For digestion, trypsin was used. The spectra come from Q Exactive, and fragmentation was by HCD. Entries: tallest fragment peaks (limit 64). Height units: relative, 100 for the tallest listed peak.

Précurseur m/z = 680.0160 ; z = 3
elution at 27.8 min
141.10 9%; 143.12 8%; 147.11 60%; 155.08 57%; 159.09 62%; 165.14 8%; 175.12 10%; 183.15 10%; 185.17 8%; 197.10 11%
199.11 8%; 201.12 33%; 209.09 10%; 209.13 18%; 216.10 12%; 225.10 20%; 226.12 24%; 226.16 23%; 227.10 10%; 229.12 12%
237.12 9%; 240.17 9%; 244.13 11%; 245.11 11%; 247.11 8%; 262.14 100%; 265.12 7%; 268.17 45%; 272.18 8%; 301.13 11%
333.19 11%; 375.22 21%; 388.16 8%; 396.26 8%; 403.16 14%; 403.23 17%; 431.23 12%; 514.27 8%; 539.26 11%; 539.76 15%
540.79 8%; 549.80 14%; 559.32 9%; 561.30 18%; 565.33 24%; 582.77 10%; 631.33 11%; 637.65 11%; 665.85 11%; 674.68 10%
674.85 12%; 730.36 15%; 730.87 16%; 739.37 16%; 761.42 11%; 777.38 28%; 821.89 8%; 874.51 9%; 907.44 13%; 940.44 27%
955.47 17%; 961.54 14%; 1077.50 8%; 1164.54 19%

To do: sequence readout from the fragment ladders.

In neutral form, the 3+ precursor at m/z 680.0160 has a mass of 2037.026 Da.

We read the y series from the C-terminus, starting from water plus a proton (19.018):
y1 147.11: +128.09 = K
y2 262.14: +115.03 = D
y3 375.22: +113.08 = L/I
y4 561.30: +186.08 = W
y6 777.38: +216.08 = perhaps D + T, or E + S (order unknown)
y7 940.44: +163.06 = Y
y8 1077.50: +137.06 = H
y9 1164.54: +87.04 = S
Final y -> MH+: 873.49 = an unresolved gap

b series from the N-terminal end, starting value H+ (1.007):
b2 226.16: +225.15 = perhaps K + P (order unknown)
b4 396.26: +170.10 = perhaps A + V, or G + L/I (order unknown)
b5 559.32: +163.06 = Y
b7 761.42: +202.10 = a mass that would fit T + T
b8 874.51: +113.09 = L/I
b9 961.54: +87.03 = S

Together the steps give <225.15><170.10>Y<202.10>LSHY<216.08>WLDK, with each open stretch written as its mass. Mass does not tell L from I, so L stands for either.

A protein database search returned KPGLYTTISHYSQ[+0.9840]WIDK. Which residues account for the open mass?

Gap 225.15 -> KP (225.148)
Gap 170.10 -> GL (170.106)
Gap 202.10 -> TT (202.095)
Gap 216.08 -> SQ[+0.9840] (216.075)
Calculated mass 2037.021 Da; observed 2037.026 Da.

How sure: very strong
Fragment annotation: [(262.14, "y2"), (159.09, "immonium W"), (147.11, "y1"), (155.08, "PG internal"), (268.17, "PGL internal"), (201.12, "IS internal"), (777.38, "y6"), (940.44, "y7"), (226.16, "b2"), (375.22, "y3"), (225.10, "SH internal"), (1164.54, "y9"), (561.30, "y4"), (209.13, "b2-NH3"), (955.47, "y16++"), (730.87, "b13-H2O++ iso1"), (739.37, "b13++"), (539.76, "y8++ iso1"), (730.36, "b13-H2O++"), (549.80, "b10++"), (961.54, "b9"), (403.16, "SQ[+0.9840]W internal"), (229.12, "ID internal"), (431.23, "PGLY internal"), (674.85, "b12++"), (539.26, "y8++"), (244.13, "y2-H2O"), (301.13, "HY internal"), (631.33, "b11++"), (665.85, "b12-H2O++"), (197.10, "SH-CO internal"), (761.42, "b7"), (245.11, "y2-NH3"), (582.77, "y9++"), (559.32, "b5"), (237.12, "YT-CO internal"), (874.51, "b8"), (396.26, "b4"), (540.79, "b10-H2O++"), (388.16, "SHY internal"), (1077.50, "y8"), (821.89, "y13++"), (247.11, "YT-H2O internal"), (265.12, "YT internal")]